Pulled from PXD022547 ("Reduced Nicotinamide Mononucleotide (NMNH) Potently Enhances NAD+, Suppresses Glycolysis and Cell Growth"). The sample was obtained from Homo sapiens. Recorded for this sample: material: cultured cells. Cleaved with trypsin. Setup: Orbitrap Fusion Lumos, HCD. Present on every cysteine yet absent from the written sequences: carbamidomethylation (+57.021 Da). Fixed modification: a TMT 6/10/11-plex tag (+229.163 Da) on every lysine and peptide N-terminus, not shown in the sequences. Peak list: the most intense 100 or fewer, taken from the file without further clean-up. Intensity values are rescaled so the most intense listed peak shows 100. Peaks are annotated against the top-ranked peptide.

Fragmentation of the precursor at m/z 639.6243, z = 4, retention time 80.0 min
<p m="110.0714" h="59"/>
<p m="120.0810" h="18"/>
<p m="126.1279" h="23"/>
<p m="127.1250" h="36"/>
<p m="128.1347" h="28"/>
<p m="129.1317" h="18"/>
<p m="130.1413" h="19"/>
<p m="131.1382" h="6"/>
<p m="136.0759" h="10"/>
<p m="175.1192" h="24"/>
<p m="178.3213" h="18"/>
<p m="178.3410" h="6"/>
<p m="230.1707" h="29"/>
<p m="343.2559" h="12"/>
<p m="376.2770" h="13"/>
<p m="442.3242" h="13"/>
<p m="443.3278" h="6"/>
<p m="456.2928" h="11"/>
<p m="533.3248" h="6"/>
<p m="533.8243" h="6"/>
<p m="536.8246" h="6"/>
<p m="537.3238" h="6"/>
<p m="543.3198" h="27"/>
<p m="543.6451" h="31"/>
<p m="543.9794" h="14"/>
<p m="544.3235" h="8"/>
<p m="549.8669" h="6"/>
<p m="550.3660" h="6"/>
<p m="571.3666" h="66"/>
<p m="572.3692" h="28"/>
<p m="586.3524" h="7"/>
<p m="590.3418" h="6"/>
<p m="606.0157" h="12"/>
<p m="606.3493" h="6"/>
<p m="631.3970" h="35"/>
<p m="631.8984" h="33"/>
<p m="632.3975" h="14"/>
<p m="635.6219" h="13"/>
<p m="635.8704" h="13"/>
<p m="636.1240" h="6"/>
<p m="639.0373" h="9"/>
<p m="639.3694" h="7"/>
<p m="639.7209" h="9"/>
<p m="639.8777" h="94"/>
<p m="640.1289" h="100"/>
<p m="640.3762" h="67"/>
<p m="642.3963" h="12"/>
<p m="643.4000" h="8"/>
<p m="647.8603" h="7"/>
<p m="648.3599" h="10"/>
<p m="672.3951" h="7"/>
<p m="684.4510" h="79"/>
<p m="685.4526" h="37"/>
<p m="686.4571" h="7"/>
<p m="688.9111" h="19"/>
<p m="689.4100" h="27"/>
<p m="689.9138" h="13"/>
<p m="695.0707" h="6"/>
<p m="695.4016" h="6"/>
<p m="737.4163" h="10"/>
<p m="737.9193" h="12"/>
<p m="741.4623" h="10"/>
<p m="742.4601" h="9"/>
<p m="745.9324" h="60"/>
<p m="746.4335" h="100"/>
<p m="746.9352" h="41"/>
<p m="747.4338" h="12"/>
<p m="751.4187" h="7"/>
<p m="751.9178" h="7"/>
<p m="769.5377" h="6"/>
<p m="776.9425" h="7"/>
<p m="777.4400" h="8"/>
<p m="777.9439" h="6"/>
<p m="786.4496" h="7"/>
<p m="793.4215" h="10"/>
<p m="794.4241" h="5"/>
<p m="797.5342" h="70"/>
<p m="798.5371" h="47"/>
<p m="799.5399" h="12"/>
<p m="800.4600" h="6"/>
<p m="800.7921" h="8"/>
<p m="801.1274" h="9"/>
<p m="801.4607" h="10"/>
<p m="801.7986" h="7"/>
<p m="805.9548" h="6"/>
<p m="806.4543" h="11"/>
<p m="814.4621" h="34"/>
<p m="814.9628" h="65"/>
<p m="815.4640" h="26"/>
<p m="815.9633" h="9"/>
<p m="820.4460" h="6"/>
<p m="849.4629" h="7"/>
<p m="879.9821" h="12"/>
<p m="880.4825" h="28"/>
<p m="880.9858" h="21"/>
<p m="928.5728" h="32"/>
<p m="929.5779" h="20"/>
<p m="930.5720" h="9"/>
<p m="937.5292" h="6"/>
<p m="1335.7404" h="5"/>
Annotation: 175.1192 = y1 +R | 456.2928 = y4 +PAL | 543.3198 = y5 +S | 642.3963 = y6 +V | 741.4623 = y7 +V | 549.8669 = y8++ +K | 631.3970 = y9++ +Y | 688.9111 = y10++ +D | 745.9324 = y11++ +N | 814.4621 = y12++ +H | 879.9821 = y13++ +M | 343.2559 = b1 +L | 442.3242 = b2 +V | 571.3666 = b3 +E | 684.4510 = b4 +L | 797.5342 = b5 +L | 928.5728 = b6 +M | 533.3248 = b7++ +H | 590.3418 = b8++ +N | 647.8603 = b9++ +D | 737.4163 = y11-NH3++ | 805.9548 = y12-NH3++ | 769.5377 = a5 | 110.0714 = imm(H) | 136.0759 = imm(Y) | 230.1707 = cleaved tag | 126.1279 = reporter | 127.1250 = reporter | 128.1347 = reporter | 129.1317 = reporter | 130.1413 = reporter | 131.1382 = reporter | 443.3278 = b2 isotope | 533.8243 = b7++ isotope | 544.3235 = y5 isotope | 550.3660 = y8++ isotope | 572.3692 = b3 isotope | 631.8984 = y9++ isotope | 632.3975 = y9++ 2nd isotope | 643.4000 = y6 isotope | 648.3599 = b9++ isotope | 685.4526 = b4 isotope | 686.4571 = b4 2nd isotope | 689.4100 = y10++ isotope | 689.9138 = y10++ 2nd isotope | 737.9193 = y11-NH3++ isotope | 742.4601 = y7 isotope | 746.4335 = y11++ isotope | 746.9352 = y11++ 2nd isotope | 747.4338 = y11++ 3rd isotope | 798.5371 = b5 isotope | 799.5399 = b5 2nd isotope | 806.4543 = y12-NH3++ isotope | 814.9628 = y12++ isotope | 815.4640 = y12++ 2nd isotope | 815.9633 = y12++ 3rd isotope | 929.5779 = b6 isotope
Possible sequences: {"LVELLMHNDYKVVSPALR": "confident"}
Molecular formula: C111[13C]8H197N27[15N]2O30S
Calculated monoisotopic mass: 2554.4711 Da
Precursor error: -1.2 ppm
Matched intensity: 67%
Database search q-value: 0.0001